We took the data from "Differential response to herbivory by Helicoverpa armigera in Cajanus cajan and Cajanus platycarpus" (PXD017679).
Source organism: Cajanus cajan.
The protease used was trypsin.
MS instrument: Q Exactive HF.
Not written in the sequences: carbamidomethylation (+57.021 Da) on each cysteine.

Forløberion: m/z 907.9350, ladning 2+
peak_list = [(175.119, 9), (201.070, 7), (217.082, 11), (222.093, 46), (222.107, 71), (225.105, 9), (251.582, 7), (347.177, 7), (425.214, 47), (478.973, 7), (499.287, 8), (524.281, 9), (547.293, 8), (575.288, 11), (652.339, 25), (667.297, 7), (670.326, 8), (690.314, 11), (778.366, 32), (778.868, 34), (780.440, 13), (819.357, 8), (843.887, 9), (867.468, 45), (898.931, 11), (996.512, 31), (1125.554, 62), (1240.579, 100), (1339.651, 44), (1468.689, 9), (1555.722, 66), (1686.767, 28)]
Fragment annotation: {"175.119": "y1", "425.214": "y3", "524.281": "y4", "652.339": "y5", "780.440": "y6", "867.468": "y7", "996.512": "y8", "1125.554": "y9", "1240.579": "y10", "1339.651": "y11", "670.326": "y11^2", "1468.689": "y12", "1555.722": "y13", "778.366": "y13^2", "1686.767": "y14", "843.887": "y14^2", "347.177": "b3", "575.288": "b5", "690.314": "b6", "819.357": "b7", "547.293": "a5", "898.931": "precursor-H2O^2", "217.082": "internal SE", "778.868": "y13^2 iso1"}
Putative peptide: KMSEVDEESKQVSYR [high, 99%]
Modified residues: none
Matched intensity: 80%
Bonds covered: 13 of 14
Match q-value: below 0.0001
Protein: Stromal 70 kDa heat shock-related protein, chloroplastic (KK1_017786, A0A151T835)
Location: 125-139
Protein's organism: Cajanus cajan
Measured neutral mass: 1813.855 Da